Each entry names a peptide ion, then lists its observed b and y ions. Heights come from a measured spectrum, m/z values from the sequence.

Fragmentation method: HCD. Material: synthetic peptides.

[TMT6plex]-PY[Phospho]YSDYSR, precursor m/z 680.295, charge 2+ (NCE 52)
(175.119,100) (y1)
(262.151,22) (y2)
(327.223,4) (b1)
(425.214,60) (y3)
(540.241,4) (y4)
(570.253,30) (b2)
(627.273,5) (y5)
(733.316,4) (b3)
(790.337,2) (y6)
(935.375,6) (b5)

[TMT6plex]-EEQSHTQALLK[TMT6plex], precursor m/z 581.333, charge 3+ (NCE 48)
(359.213,46) (b1)
(376.276,100) (y1)
(420.706,21) (b5++)
(471.230,25) (b6++)
(488.255,72) (b2)
(489.360,56) (y2)
(535.259,4) (b7++)
(570.778,2) (b8++)
(602.444,23) (y3)
(616.314,82) (b3)
(673.481,16) (y4)
(703.346,69) (b4)
(801.540,3) (y5)
(840.405,3) (b5)
(902.587,2) (y6)

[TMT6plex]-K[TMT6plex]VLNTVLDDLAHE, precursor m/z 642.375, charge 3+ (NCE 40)
(285.119,47) (y2)
(294.218,5) (b1++)
(343.752,8) (b2++)
(356.156,7) (y3)
(400.294,9) (b3++)
(457.315,17) (b4++)
(469.241,2) (y4)
(507.839,40) (b5++)
(557.373,42) (b6++)
(584.267,2) (y5)
(587.428,4) (b1)
(613.915,17) (b7++)
(671.429,25) (b8++)
(686.497,3) (b2)
(728.942,100) (b9++)
(785.484,7) (b10++)
(799.581,2) (b3)
(821.003,2) (b11++)
(913.624,2) (b4)
(1014.671,2) (b5)
(1113.740,1) (b6)
(1456.878,1) (b9)

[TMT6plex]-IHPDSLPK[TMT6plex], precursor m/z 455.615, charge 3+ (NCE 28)
(237.168,23) (y2++)
(240.660,2) (b2++)
(343.254,7) (b1)
(346.700,31) (b4++)
(376.276,9) (y1)
(390.216,43) (b5++)
(443.266,8) (y6++)
(446.758,7) (b6++)
(473.328,100) (y2)
(480.313,37) (b2)
(586.413,3) (y3)
(673.445,7) (y4)
(692.393,1) (b4)
(779.425,3) (b5)
(788.472,2) (y5)
(892.509,3) (b6)

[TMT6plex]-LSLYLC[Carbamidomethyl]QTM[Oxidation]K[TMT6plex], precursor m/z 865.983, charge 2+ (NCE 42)
(343.254,67) (b1)
(376.276,42) (y1)
(430.286,100) (b2)
(523.311,3) (y2)
(543.370,73) (b3)
(624.359,3) (y3)
(706.434,69) (b4)
(819.518,30) (b5)
(979.548,14) (b6)
(1107.607,7) (b7)
(1208.655,3) (b8)

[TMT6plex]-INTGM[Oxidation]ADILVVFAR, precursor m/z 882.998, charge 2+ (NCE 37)
(175.119,72) (y1)
(246.156,12) (y2)
(343.254,97) (b1)
(393.224,19) (y3)
(457.297,51) (b2)
(492.293,19) (y4)
(558.345,24) (b3)
(591.361,10) (y5)
(615.366,23) (b4)
(704.445,13) (y6)
(762.402,5) (b5)
(817.529,100) (y7)
(833.439,3) (b6)
(932.556,14) (y8)
(948.466,25) (b7)
(1003.594,29) (y9)
(1061.550,12) (b8)
(1174.634,7) (b9)
(1207.650,2) (y11)
(1273.702,5) (b10)
(1372.771,2) (b11)
(1422.741,3) (y13)
(1519.839,1) (b12)

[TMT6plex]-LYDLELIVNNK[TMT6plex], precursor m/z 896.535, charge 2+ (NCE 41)
(343.254,45) (b1)
(376.276,25) (y1)
(490.319,21) (y2)
(506.318,17) (b2)
(586.366,1) (y8++)
(604.362,32) (y3)
(621.345,100) (b3)
(703.430,29) (y4)
(734.429,25) (b4)
(816.514,12) (y5)
(863.471,83) (b5)
(929.598,8) (y6)
(976.555,49) (b6)
(1058.641,4) (y7)
(1089.639,19) (b7)
(1171.725,5) (y8)
(1188.708,5) (b8)
(1286.752,2) (y9)
(1302.751,2) (b9)
(1449.815,2) (y10)

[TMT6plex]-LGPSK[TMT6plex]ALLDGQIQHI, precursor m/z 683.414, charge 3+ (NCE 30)
(269.161,100) (y2)
(343.254,10) (b1)
(397.219,11) (y3)
(400.276,5) (b2)
(471.313,7) (b5++)
(506.831,11) (b6++)
(510.303,4) (y4)
(563.373,21) (b7++)
(619.915,25) (b8++)
(677.429,79) (b9++)
(695.383,16) (y6)
(705.940,9) (b10++)
(769.969,78) (b11++)
(810.410,3) (y7)
(826.511,55) (b12++)
(853.494,4) (y14++)
(890.540,64) (b13++)

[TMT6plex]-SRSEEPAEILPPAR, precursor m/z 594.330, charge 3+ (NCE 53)
(175.119,100) (y1)
(220.634,5) (y4++)
(237.155,25) (b2++)
(246.156,10) (y2)
(280.671,9) (b3++)
(317.202,14) (b1)
(343.209,40) (y3)
(345.193,31) (b4++)
(398.240,3) (y7++)
(409.714,33) (b5++)
(440.262,71) (y4)
(458.240,48) (b6++)
(473.303,6) (b2)
(493.759,21) (b7++)
(553.346,13) (y5)
(558.280,28) (b8++)
(560.335,4) (b3)
(666.430,8) (y6)
(671.364,3) (b10++)
(689.378,10) (b4)
(818.421,15) (b5)
(866.509,2) (y8)
(915.473,2) (b6)
(963.562,2) (y9)
(986.510,4) (b7)
(1115.553,8) (b8)

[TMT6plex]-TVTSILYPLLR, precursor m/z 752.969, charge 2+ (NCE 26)
(175.119,100) (y1)
(288.203,6) (y2)
(331.218,68) (b1)
(401.287,2) (y3)
(430.286,71) (b2)
(498.340,39) (y4)
(531.334,32) (b3)
(618.366,22) (b4)
(661.403,33) (y5)
(731.450,95) (b5)
(774.487,33) (y6)
(844.534,61) (b6)
(887.571,14) (y7)
(974.603,25) (y8)
(1007.597,76) (b7)
(1075.651,42) (y9)
(1174.719,35) (y10)
(1217.734,14) (b9)
(1330.818,21) (b10)